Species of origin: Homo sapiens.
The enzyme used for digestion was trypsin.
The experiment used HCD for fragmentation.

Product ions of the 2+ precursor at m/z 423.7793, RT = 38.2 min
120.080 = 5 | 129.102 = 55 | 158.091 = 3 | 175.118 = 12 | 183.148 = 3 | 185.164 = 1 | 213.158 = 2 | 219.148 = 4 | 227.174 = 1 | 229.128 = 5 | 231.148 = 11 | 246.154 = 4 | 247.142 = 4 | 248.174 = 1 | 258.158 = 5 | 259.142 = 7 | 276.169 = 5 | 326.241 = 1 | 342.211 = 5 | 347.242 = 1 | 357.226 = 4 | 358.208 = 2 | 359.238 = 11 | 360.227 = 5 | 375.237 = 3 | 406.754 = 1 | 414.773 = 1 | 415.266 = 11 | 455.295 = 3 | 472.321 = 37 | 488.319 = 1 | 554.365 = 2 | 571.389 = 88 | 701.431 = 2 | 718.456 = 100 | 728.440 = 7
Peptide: KFVLLAR, 0.99
Mods: none; From protein: Arf-GAP with dual PH domain-containing protein 2 (ADAP2, Q9NPF8); Protein's organism: Homo sapiens
What each peak is: 120.080 = immonium F | 158.091 = y1-17 | 175.118 = y1 | 185.164 = internal VL-28 | 213.158 = internal VL | 219.148 = internal FV-28 | 227.174 = internal LL | 229.128 = y2-17 | 246.154 = y2 | 247.142 = internal FV | 248.174 = a2 | 258.158 = b2-18 | 259.142 = b2-17 | 276.169 = b2 | 326.241 = internal VLL | 342.211 = y3-17 | 347.242 = a3 | 357.226 = b3-18 | 358.208 = b3-17 | 359.238 = y3 | 360.227 = internal FVL | 375.237 = b3 | 414.773 = parent-18(2+) | 415.266 = parent-17(2+) | 455.295 = y4-17 | 472.321 = y4 | 488.319 = b4 | 554.365 = y5-17 | 571.389 = y5 | 701.431 = y6-17 | 718.456 = y6